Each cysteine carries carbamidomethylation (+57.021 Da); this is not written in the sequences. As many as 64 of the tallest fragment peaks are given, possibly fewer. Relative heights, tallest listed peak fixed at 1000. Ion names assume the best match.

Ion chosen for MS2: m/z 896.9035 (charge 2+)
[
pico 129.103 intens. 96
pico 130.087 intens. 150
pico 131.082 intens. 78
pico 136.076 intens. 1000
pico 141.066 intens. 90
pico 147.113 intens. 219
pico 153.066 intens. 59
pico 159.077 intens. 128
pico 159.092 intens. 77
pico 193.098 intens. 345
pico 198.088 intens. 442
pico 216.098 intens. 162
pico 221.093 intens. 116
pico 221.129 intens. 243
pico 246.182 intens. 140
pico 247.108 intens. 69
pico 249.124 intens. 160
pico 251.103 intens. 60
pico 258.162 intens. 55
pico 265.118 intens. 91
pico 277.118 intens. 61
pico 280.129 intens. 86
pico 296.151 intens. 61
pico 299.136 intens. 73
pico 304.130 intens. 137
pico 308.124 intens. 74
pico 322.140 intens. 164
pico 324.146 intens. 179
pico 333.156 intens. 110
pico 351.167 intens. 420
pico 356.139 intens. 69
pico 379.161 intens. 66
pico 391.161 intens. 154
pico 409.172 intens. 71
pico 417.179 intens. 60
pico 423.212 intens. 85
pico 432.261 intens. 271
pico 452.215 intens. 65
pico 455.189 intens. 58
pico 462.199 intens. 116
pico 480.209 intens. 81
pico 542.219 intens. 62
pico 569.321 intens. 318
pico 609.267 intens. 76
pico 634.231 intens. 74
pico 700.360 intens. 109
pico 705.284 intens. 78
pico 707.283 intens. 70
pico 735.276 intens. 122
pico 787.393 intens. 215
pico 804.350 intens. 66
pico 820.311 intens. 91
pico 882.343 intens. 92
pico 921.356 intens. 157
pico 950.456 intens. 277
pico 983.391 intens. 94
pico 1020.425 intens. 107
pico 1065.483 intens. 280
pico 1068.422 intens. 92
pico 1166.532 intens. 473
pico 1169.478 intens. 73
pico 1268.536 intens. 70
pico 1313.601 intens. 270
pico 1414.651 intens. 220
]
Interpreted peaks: 136.076 is Y immonium, 1166.532 is y(9), 198.088 is b(3)-H2O, 351.167 is a(4), 193.098 is internal GY-CO, 569.321 is y(4), 1065.483 is y(8), 950.456 is y(7), 432.261 is y(3), 1313.601 is y(10), 221.129 is internal TF-CO, 1414.651 is y(11), 147.113 is y(1), 787.393 is y(6), 324.146 is internal HW, 322.140 is internal GYT, 216.098 is b(3), 249.124 is internal TF, 130.087 is y(1)-NH3, 246.182 is y(2), 304.130 is internal GYT-H2O, 159.077 is b(2), 462.199 is b(5)-H2O, 221.093 is internal GY, 700.360 is y(5), 129.103 is y(1)-H2O, 265.118 is internal YT, 141.066 is b(2)-H2O, 423.212 is internal HWV, 480.209 is b(5), 131.082 is a(2), 159.092 is W immonium, 609.267 is b(6)-H2O, 308.124 is internal SGY, 409.172 is internal SGYT, 247.108 is internal YT-H2O, 356.139 is internal SMH, 379.161 is b(4), 452.215 is a(5), 542.219 is internal SMHW, 296.151 is internal HW-CO, 251.103 is internal YS, 455.189 is internal MHW
Candidate: ASGYTFTDYSMHWVK (prob. 0.99)
Modified residues: none
Molecular formula: C83H113N19O24S
Matched intensity: 81%
Bond coverage: 13 of 14
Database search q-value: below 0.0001
Precursor neutral mass: 1791.792 Da
Stretches of unproven order: A1-S2

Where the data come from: Protein cleavage by trypsin. Fragmentation: HCD; instrument: Q Exactive HF.